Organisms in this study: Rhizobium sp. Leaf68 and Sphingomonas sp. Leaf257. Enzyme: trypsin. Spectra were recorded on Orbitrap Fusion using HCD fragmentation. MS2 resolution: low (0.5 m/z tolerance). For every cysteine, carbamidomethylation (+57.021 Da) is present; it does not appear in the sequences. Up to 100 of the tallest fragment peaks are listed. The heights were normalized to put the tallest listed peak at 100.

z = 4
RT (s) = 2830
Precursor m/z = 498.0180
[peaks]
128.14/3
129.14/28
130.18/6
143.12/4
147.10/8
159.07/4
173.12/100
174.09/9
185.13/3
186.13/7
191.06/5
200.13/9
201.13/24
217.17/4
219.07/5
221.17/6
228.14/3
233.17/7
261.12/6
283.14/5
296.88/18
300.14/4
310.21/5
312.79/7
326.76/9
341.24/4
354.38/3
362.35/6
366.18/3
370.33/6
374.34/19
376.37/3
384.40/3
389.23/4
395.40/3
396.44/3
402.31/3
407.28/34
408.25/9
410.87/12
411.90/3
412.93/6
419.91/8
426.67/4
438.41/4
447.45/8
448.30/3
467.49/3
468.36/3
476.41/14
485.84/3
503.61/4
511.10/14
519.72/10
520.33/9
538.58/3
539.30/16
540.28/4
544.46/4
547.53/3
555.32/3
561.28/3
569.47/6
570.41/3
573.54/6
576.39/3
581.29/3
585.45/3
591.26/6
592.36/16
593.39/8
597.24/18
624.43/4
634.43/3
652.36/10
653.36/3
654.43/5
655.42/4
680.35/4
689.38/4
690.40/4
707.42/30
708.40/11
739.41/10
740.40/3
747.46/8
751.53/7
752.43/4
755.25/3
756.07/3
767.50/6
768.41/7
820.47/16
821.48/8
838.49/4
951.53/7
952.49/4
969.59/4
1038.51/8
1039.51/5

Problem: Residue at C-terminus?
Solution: K, lysine.

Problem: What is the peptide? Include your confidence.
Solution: SLASKDHIVSMIDGKPYK (prob. 0.99)

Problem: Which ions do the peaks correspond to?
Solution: y1 147.10, y2 310.21, y3 407.28, y5 592.36, y5^2+ 296.88, y6 707.42, y7 820.47, y7^2+ 410.87, y16^3+ 597.24, b2 201.13, b7 739.41, y1-H2O 129.14, y3-H2O 389.23, y6-H2O 689.38, a2 173.12, b9^2+ or y8^2+ 476.41, y9^2+ or b10^2+ 519.72, y9 or b10 1038.51, y3 iso1 408.25, y5 iso1 593.39, y6 iso1 708.40, b7 iso1 740.40, y7 iso1 821.48